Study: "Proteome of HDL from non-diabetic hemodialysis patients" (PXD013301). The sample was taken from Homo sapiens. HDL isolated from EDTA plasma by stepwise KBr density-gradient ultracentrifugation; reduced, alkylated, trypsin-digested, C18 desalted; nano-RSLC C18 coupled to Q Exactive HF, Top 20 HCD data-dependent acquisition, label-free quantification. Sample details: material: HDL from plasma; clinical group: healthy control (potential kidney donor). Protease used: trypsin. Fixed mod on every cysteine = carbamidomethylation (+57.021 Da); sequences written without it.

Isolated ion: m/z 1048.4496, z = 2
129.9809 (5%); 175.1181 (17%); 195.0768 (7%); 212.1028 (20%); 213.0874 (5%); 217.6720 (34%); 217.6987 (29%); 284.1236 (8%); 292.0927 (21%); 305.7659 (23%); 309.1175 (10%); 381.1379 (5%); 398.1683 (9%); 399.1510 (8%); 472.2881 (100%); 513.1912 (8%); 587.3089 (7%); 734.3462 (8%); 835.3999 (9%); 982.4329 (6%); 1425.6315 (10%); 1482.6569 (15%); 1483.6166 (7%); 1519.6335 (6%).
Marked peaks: y1 +R 175.1181, y4 +PSI 472.2881, y5 +D 587.3089, y6 +M[+15.9949] 734.3462, y7 +T 835.3999, y11 1425.6315, y12 +G 1482.6569, b2 +NP 212.1028, b4 +DA 398.1683, b5 +D 513.1912, y17-18(2+) 982.4329, b2-17 195.0768, b3-18 309.1175, b4-17 381.1379, internal PD 213.0874, internal PDA 284.1236, internal PDAD 399.1510
Best hit: NPDADTGPWCFTM[+15.9949]DPSIR (99%)
Monoisotopic mass: 2094.8775 Da; Precursor error: +3.4 ppm; Share of listed intensity explained: 67%; Bond coverage: 10 of 17; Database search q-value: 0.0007; From protein: Apolipoprotein(a) (LPA, P08519); Position in protein: 1667-1684; Precursor neutral mass: 2094.885 Da; Order taken from the database: N1-P2, D3-A4, P8-F11, P15-I17